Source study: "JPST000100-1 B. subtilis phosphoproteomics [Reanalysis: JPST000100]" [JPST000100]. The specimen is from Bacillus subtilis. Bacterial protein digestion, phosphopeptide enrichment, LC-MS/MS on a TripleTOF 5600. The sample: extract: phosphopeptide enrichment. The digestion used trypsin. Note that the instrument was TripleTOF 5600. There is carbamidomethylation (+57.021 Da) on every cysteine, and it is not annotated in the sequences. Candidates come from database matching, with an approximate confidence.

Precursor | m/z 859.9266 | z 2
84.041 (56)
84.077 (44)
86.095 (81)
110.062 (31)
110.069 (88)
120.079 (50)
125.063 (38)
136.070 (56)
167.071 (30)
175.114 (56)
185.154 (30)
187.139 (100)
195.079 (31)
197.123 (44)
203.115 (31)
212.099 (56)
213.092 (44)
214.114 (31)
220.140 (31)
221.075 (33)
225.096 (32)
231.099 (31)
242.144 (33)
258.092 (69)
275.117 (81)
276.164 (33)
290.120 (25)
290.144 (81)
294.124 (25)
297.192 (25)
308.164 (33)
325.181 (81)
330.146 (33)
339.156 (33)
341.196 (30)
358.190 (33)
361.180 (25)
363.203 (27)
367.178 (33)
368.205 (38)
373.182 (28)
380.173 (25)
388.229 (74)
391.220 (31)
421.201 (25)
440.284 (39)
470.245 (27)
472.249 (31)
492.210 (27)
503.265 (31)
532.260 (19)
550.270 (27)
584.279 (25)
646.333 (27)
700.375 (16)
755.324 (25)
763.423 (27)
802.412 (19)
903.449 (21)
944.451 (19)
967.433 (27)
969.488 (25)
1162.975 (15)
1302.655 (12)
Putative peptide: NPLFNVMVTTENPDK (90%)
Modified residues: none
Formula: C75H119N19O25S
Theoretical neutral mass: 1717.8345 Da
Precursor mass error: +2.4 ppm
Matched intensity: 18%
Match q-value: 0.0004
Neutral mass: 1717.839 Da
Stretches of unproven order: N1-P2, N5-M7, V8-K15
Ions assigned:
84.041 (56) none
84.077 (44) none
86.095 (81) L/I immonium
110.062 (31) none
110.069 (88) none
120.079 (50) F immonium
125.063 (38) none
136.070 (56) none
167.071 (30) none
175.114 (56) none
185.154 (30) none
187.139 (100) none
195.079 (31) b2-NH3
197.123 (44) none
203.115 (31) none
212.099 (56) b2
213.092 (44) none
214.114 (31) none
220.140 (31) none
221.075 (33) none
225.096 (32) none
231.099 (31) none
242.144 (33) none
258.092 (69) none
275.117 (81) none
276.164 (33) none
290.120 (25) none
290.144 (81) none
294.124 (25) none
297.192 (25) a3
308.164 (33) b3-NH3
325.181 (81) b3
330.146 (33) none
339.156 (33) none
341.196 (30) none
358.190 (33) none
361.180 (25) none
363.203 (27) none
367.178 (33) none
368.205 (38) none
373.182 (28) none
380.173 (25) none
388.229 (74) none
391.220 (31) none
421.201 (25) none
440.284 (39) none
470.245 (27) none
472.249 (31) b4
492.210 (27) none
503.265 (31) none
532.260 (19) none
550.270 (27) none
584.279 (25) y5-H2O
646.333 (27) none
700.375 (16) none
755.324 (25) none
763.423 (27) none
802.412 (19) none
903.449 (21) y8
944.451 (19) none
967.433 (27) none
969.488 (25) none
1162.975 (15) none
1302.655 (12) none